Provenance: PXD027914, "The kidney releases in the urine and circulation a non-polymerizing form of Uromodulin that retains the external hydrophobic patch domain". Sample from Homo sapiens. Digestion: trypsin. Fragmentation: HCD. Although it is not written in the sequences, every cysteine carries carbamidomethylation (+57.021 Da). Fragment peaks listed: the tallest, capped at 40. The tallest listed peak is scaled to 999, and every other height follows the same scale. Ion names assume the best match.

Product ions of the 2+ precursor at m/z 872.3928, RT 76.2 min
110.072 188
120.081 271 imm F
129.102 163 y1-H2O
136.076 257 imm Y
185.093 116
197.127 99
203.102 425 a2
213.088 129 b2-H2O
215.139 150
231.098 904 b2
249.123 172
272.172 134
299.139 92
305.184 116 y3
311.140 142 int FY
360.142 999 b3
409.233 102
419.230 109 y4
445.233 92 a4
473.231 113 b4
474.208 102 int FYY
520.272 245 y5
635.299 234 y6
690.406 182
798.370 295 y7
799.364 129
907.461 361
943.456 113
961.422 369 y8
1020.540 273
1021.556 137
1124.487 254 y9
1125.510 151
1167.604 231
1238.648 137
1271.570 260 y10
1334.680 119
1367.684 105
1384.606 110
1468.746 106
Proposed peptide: TEEIFYYYDTNTGK
Probability correct: 0.99
Mass error: +2.0 ppm; Intensity explained: 63%; Bond coverage: 10 of 13; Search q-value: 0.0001